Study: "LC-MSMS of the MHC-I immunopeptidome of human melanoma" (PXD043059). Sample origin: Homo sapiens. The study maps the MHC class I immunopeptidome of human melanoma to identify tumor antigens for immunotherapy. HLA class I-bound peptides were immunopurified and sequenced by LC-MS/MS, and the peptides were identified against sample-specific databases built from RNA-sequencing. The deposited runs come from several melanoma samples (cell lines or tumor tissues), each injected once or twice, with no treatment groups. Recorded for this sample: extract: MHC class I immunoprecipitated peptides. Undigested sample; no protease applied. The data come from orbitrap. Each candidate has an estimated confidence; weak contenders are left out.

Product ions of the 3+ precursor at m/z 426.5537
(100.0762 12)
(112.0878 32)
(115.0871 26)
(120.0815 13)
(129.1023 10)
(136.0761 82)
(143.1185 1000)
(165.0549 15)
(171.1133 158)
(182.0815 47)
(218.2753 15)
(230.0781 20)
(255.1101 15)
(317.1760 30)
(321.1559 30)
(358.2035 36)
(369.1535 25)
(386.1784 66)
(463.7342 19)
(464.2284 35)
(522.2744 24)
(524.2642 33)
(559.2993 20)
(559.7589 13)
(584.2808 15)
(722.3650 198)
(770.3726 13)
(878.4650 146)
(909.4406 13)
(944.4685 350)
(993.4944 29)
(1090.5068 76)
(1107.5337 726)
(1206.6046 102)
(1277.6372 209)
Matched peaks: 182.0815 -> y1 +Y, 524.2642 -> y3 +WR, 722.3650 -> y5 +PT, 878.4650 -> y6 +R, 993.4944 -> y7 +D, 1107.5337 -> y8 +N, 1206.6046 -> y9 +V, 171.1133 -> b2 +AV, 321.1559 -> y2-NH3, 1090.5068 -> y8-NH3, 143.1185 -> a2, 1277.6372 -> precursor, 230.0781 -> int ND, 386.1784 -> int NDR, 112.0878 -> imm. R-NH3, 136.0761 -> imm. Y
Likeliest peptide: AVNDRPTWRY
Probability correct: 99%
Lower-ranked matches: none found
Modifications: none | Molecular formula: C57H84N18O16 | Calculated mass: 1276.6313 Da | Intensity explained: 81% | Protein match: Teneurin-2 (TENM2, Q9NT68) | Protein's organism: Homo sapiens | Measured neutral mass: 1276.639 Da | Order not fixed by the main ion series: P6-T7, W8-R9